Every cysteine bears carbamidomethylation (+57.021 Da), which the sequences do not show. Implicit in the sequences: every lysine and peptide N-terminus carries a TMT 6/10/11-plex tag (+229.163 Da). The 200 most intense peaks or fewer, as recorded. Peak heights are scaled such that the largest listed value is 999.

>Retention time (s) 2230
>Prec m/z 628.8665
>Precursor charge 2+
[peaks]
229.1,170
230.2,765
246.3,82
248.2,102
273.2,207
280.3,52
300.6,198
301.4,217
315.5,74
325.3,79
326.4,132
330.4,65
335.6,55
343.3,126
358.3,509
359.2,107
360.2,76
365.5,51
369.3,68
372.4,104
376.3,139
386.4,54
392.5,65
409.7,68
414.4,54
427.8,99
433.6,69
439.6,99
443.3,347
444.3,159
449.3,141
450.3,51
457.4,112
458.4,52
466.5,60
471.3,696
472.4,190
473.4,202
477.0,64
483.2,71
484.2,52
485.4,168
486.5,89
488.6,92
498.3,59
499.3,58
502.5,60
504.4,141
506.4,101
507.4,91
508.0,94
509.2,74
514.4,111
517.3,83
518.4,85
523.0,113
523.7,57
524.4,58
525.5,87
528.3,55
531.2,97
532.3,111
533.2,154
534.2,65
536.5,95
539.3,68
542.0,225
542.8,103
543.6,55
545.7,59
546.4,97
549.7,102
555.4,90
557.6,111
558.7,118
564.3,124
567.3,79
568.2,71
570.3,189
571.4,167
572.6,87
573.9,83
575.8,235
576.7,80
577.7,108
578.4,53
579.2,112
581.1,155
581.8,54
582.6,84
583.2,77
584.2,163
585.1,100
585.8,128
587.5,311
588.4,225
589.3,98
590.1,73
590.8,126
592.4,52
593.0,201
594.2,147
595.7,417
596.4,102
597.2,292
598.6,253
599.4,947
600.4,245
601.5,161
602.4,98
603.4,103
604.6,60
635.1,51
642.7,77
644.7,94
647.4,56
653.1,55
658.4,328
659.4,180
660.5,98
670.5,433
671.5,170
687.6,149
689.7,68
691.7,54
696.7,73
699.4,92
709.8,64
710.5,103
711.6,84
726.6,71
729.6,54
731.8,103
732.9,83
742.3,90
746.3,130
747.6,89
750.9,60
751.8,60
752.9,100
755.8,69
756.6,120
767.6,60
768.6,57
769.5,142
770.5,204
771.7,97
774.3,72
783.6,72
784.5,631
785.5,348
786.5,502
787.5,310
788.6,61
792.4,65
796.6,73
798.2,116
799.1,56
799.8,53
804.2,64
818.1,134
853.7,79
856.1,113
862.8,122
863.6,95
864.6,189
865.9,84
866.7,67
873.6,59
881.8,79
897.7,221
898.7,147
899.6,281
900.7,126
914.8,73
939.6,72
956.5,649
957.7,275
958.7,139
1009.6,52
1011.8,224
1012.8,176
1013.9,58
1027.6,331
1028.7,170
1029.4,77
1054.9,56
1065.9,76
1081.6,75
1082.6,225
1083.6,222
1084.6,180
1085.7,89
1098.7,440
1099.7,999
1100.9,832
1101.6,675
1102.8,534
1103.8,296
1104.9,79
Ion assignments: 273.2 a1, 343.3 y3-17, 358.3 b2, 359.2 b2 isotope, 443.3 a3, 471.3 b3, 472.4 b3 isotope, 587.5 y5, 599.4 b4, 600.4 b4 isotope, 658.4 y6, 659.4 y6 isotope, 670.5 b5, 671.5 b5 isotope, 769.5 y7-17, 784.5 b6, 785.5 b6 isotope, 786.5 y7, 787.5 y7 isotope, 899.6 y8, 900.7 y8 isotope, 939.6 y9-17, 956.5 y9, 957.7 y9 isotope, 1082.6 b9
Peptide call: AGIQANLNAR (very high)
Modifications: only the fixed ones | Monoisotopic mass: 1255.7200 Da | Matched intensity: 27% | Bonds covered: 7 of 9 | Protein: DNA replication licensing factor MCM6 (PCAL00307_LOCUS8226, A0A7S3ZT11) | Location: 520-529 | Precursor neutral mass: 1255.718 Da

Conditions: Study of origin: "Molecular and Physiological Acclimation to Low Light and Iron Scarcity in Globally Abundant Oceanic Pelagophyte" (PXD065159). The sample analysed here came from Pelagomonas calceolata. Sample details: strain: CCMP1756; material: cells; medium: Aquil synthetic seawater; mixed conditions: iron replete, deplete and resupply at high and low light, day and night, plus pooled reference; fraction: 9. Digestion protease: trypsin. The measurements used LTQ Orbitrap Velos as the mass spectrometer and CID for fragmentation. Fragments were measured at unit resolution, so match them within 0.5 m/z.